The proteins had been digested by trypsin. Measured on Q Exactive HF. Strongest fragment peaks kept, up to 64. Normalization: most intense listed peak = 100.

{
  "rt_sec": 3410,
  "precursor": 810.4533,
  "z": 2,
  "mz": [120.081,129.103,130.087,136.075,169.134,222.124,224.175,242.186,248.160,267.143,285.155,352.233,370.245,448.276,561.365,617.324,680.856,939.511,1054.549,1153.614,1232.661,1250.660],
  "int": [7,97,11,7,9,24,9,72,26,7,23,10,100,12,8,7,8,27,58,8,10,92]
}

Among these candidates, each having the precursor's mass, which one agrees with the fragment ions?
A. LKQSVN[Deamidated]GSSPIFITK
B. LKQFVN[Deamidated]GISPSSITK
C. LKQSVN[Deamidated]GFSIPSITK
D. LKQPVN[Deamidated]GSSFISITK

Answer: D
Match counts for b and y ions: 4 for A, 5 for B, 5 for C and 9 for D.

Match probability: 0.98
Peak identities: 248.160 = y2, 448.276 = y4, 561.365 = y5, 939.511 = y9, 1054.549 = y10, 1153.614 = y11, 1250.660 = y12, 242.186 = b2, 370.245 = b3, 129.103 = y1-H2O, 130.087 = y1-NH3, 1232.661 = y12-H2O, 617.324 = y12-NH3 2+, 680.856 = y13-H2O 2+, 224.175 = b2-H2O, 352.233 = b3-H2O, 120.081 = Imm-F